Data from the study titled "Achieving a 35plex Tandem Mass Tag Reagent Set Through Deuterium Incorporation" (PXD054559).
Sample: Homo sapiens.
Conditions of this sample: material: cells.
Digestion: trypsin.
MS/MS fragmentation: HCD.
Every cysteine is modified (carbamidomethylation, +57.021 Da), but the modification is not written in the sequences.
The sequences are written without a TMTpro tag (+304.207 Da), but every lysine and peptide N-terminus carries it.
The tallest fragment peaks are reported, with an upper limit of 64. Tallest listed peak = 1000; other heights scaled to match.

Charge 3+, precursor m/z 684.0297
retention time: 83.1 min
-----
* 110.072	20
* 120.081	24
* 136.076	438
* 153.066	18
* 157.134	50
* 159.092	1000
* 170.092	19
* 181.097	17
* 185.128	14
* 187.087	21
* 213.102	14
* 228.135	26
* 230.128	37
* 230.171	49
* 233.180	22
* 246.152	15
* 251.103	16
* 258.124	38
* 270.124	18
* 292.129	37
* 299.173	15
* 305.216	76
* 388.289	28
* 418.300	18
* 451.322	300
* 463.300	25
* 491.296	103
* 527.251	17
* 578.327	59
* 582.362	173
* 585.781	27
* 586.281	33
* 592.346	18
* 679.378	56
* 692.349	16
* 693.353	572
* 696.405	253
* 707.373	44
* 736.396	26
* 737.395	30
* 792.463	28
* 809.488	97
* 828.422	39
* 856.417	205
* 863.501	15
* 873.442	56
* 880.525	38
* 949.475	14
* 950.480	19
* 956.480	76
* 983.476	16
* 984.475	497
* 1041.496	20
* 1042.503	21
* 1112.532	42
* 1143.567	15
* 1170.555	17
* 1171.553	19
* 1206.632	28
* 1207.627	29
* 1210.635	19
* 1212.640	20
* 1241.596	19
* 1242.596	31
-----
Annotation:
451.322	y1
582.362	y2
696.405	y3
809.488	y4
880.525	y5
491.296	b1
578.327	b2
693.353	b3
856.417	b4
984.475	b5
1170.555	b6
1241.596	b7
792.463	y4-NH3
863.501	y5-NH3
463.300	a1
828.422	a4
956.480	a5
157.134	internal-AI-CO
185.128	internal-AI
228.135	internal-IN
230.128	internal-WA-CO
258.124	internal-WA
292.129	internal-YQ
299.173	internal-AIN
136.076	imm. Y
159.092	imm. W
305.216	whole tag
1171.553	b6 13C
Proposed sequence: WSDYQWAINMK
Confidence: very strong, 99%
Next best: none close
Modified residues: only the fixed ones; Calculated monoisotopic mass: 2049.0639 Da; Precursor mass error: +1.6 ppm; Bonds covered: 10 of 10; Neutral mass: 2049.067 Da